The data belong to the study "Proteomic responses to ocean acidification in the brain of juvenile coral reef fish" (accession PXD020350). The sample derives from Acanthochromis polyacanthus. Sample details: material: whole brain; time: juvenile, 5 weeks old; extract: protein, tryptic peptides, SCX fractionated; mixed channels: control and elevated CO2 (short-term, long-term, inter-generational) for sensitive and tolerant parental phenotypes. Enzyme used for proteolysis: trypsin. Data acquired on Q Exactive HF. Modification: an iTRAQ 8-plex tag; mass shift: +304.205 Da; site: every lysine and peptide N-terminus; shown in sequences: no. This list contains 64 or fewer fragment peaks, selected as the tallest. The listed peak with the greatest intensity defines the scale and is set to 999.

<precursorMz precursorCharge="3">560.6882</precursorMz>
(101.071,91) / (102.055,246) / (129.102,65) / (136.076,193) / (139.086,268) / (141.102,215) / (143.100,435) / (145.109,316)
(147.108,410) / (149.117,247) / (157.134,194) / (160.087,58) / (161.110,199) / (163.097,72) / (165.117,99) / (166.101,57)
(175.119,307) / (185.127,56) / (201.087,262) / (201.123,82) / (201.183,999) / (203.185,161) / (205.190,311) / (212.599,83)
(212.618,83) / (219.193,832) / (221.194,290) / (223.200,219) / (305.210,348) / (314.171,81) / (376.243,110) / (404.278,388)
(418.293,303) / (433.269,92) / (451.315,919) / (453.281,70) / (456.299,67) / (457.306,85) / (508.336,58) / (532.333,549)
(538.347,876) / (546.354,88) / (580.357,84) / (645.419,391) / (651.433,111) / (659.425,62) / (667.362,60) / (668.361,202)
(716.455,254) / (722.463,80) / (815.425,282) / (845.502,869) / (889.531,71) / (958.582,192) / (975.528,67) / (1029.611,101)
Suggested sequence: VQIAELAISK, probability 99%
Modifications: only the fixed ones
Formula: C62[13C]14H134N18[15N]2O21
Monoisotopic mass: 1679.0443 Da
Matched intensity: 40%
Bonds covered: 9 of 9
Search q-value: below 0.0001
Source protein: Synapsin-1 (A0A3Q1FM25)
Position in protein: 388-397
Organism: Acanthochromis polyacanthus
Precursor neutral mass: 1679.043 Da
Fragment matches: 101.071 [imm. Q] | 102.055 [imm. E] | 305.210 [whole tag] | 314.171 [int. IAE] | 404.278 [b1] | 451.315 [y1] | 532.333 [b2] | 538.347 [y2] | 645.419 [b3] | 651.433 [y3] | 716.455 [b4] | 722.463 [y4] | 845.502 [b5] | 958.582 [b6] | 1029.611 [b7]